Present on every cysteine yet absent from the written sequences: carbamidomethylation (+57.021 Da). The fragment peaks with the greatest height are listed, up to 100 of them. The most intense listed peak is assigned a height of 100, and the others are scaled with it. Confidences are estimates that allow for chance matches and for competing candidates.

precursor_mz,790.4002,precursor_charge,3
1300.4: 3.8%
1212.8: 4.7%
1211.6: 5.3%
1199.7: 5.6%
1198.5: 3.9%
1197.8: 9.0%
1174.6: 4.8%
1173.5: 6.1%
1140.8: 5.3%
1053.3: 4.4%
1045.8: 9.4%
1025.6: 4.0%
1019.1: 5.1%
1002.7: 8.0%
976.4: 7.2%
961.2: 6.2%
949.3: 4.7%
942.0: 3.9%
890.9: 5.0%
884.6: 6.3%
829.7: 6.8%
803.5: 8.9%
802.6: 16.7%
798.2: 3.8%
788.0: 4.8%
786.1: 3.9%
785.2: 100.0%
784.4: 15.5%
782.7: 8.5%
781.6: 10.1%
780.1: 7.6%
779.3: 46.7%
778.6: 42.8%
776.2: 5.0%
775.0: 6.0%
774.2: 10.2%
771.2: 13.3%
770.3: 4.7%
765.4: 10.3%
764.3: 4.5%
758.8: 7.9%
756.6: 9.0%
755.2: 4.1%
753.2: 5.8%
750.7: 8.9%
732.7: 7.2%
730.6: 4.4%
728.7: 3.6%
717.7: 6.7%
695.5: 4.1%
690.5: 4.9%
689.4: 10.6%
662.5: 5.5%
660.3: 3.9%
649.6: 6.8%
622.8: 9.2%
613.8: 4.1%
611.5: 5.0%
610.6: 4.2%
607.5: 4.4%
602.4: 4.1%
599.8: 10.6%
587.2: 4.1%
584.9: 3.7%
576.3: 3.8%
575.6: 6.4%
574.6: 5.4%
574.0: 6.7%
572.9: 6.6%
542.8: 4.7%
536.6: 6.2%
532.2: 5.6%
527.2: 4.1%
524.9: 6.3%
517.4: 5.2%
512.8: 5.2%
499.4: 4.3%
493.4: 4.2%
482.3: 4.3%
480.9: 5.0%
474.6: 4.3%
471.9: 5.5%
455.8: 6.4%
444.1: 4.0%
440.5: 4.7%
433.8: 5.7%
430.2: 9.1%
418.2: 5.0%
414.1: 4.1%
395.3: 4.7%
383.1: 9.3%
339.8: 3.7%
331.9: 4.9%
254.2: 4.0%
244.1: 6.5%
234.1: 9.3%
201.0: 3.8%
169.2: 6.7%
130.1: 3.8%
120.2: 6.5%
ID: (-17.03)-QAAEVQKATDDAINEIDGVLASK (99%)
PTMs: cyclisation to pyroglutamate on the N-terminus
Theoretical neutral mass: 2368.1758 Da
Bond coverage: 12 of 22
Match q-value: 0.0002
Protein's organism: Methylorubrum extorquens
Neutral mass: 2368.179 Da
Order taken from the database: Q1-A3, Q6-T9, D11-A12, N14-E15, D17-G18, L20-A21, S22-K23
Annotation: 234.1 [y(2)]; 418.2 [y(4)]; 517.4 [y(5)]; 689.4 [y(7)]; 802.6 [y(8)]; 1045.8 [y(10)]; 730.6 [y(14)++]; 254.2 [b(3)]; 383.1 [b(4)]; 482.3 [b(5)]; 1025.6 [b(10)]; 1211.6 [b(12)]; 690.5 [y(7) isotope]; 803.5 [y(8) isotope]

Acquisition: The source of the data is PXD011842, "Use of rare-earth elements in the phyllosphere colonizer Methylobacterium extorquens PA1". The biological source of the sample is Methylorubrum extorquens PA1. Sample details: strain: PA1; material: bacterial cells; setting: in planta (Arabidopsis thaliana phyllosphere). The sample was digested using trypsin. Instrument used: Orbitrap Fusion. Fragmentation used: HCD. The fragment scans are low resolution (about ±0.5 m/z).